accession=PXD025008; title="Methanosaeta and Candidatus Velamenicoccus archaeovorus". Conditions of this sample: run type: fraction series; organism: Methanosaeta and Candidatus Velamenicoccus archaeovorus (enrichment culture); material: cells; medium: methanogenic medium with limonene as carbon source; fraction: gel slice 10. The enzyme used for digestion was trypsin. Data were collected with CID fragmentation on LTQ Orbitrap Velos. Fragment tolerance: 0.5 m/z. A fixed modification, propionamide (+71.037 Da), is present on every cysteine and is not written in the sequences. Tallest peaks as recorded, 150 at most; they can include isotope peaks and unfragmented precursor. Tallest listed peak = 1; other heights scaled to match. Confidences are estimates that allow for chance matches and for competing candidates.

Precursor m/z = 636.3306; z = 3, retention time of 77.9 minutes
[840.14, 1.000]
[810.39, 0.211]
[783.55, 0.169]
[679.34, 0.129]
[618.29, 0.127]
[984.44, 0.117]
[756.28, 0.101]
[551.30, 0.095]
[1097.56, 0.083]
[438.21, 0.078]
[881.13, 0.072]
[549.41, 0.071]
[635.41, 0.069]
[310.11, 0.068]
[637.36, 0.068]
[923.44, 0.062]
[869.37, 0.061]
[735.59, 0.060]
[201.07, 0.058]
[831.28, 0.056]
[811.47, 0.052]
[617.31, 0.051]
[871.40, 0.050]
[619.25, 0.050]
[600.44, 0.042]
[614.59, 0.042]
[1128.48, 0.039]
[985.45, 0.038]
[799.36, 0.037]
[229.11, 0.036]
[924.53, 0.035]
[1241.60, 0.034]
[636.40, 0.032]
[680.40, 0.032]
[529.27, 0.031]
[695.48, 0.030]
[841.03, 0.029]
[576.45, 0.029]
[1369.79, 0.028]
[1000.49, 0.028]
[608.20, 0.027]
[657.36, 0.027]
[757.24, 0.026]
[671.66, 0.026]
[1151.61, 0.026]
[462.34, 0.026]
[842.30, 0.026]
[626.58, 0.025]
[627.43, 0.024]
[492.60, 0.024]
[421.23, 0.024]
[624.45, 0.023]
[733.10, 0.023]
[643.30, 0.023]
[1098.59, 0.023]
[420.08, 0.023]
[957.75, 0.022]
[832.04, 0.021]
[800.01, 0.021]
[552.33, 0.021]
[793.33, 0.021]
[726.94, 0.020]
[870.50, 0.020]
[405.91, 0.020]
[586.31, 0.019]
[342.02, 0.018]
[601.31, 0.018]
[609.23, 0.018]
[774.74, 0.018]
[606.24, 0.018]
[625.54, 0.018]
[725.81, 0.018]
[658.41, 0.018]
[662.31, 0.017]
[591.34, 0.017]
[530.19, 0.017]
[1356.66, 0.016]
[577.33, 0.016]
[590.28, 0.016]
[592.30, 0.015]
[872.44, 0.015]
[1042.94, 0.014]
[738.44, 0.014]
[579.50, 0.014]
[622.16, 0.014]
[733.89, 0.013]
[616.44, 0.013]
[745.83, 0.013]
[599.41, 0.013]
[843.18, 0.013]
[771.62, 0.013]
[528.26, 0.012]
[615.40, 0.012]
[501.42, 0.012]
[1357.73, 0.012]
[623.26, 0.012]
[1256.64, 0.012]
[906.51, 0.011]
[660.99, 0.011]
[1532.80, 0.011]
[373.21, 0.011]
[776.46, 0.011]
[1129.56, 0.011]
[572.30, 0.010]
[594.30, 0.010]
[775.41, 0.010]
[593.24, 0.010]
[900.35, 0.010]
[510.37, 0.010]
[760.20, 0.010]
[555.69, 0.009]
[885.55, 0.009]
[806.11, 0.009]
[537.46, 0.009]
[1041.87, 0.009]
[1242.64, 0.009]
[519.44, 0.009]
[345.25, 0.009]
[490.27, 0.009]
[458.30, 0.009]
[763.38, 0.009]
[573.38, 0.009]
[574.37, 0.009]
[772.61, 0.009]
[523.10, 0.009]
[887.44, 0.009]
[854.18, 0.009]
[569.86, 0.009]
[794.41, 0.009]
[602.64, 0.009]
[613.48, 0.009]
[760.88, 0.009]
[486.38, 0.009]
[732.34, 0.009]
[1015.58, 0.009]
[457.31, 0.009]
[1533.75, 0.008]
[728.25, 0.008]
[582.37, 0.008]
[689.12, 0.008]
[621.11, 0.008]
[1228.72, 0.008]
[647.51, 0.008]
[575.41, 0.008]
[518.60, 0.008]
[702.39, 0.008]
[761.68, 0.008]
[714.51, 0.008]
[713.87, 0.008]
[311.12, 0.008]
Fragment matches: y2 +YK = 310.11, y3 +Q = 438.21, y4 +L = 551.30, y5 +Q = 679.34, y6 +M = 810.39, y7 +L = 923.44, y7 2+ = 462.34, y9 +DI = 1151.61, y9 2+ = 576.45, y13 2+ = 783.55, y14 2+ +I = 840.14, b2 +DI = 229.11, b6 = 657.36, b7 +V = 756.28, b8 +D = 871.40, b9 +I = 984.44, b10 +L = 1097.56, b10 2+ = 549.41, b14 2+ = 799.36, y3-NH3 = 421.23, y6-NH3 = 793.33, a2 = 201.07, y4 isotope = 552.33, y5 isotope = 680.40, b7 isotope = 757.24, y6-NH3 isotope = 794.41, y6 isotope = 811.47, b8 isotope = 872.44, y7 isotope = 924.53, b9 isotope = 985.45, b10 isotope = 1098.59
Proposed sequence: DIIDEAVDILMQLQYK (firm, 99%)
Modifications: none
Molecular formula: C85H139N19O28S
Theoretical neutral mass: 1905.9758 Da
Error: -3.0 ppm
Observed mass: 1905.970 Da
Order not shown by the fragments: D1-I2, D4-A6, Y15-K16